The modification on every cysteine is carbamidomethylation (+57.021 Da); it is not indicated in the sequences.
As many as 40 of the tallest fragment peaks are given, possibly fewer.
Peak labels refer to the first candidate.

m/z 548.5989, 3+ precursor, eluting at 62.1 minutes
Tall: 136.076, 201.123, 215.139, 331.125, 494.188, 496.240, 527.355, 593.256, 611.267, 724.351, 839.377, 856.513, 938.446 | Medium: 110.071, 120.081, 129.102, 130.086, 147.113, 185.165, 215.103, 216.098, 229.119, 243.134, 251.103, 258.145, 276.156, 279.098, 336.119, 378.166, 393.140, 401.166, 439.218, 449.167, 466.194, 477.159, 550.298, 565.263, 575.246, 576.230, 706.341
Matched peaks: 147.113 (y1 +K); 276.156 (y2 +E); 439.218 (y3 +Y); 496.240 (y4 +G); 611.267 (y5 +D); 724.351 (y6 +I); 839.377 (y7 +D); 938.446 (y8 +V); 216.098 (b2 +TN); 331.125 (b3 +D); 494.188 (b4 +Y); 593.256 (b5 +V); 706.341 (b6 +I); 129.102 (y1-H2O); 130.086 (y1-NH3); 258.145 (y2-H2O); 477.159 (b4-NH3); 575.246 (b5-H2O); 576.230 (b5-NH3); 466.194 (a4); 565.263 (a5); 201.123 (internal DI-CO); 215.103 (internal VD); 229.119 (internal DI); 251.103 (internal DY-CO); 279.098 (internal DY); 336.119 (internal DGY); 378.166 (internal DYV); 393.140 (internal NDY); 401.166 (internal DIDG); 136.076 (immonium Y)
Proposed peptide: TNDYVIVDIDGYEK - 99%
Modified residues: none | Formula: C73H110N16O27 | Theoretical neutral mass: 1642.7726 Da | Error: +1.4 ppm | Measured neutral mass: 1642.775 Da | Order not shown by the fragments: T1-N2

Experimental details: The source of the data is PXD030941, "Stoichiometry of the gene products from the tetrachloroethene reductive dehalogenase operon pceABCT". The biological material was derived from Dehalobacter restrictus. Digestion: trypsin. For these measurements the instrument was Orbitrap Exploris 480 and fragmentation was done by HCD.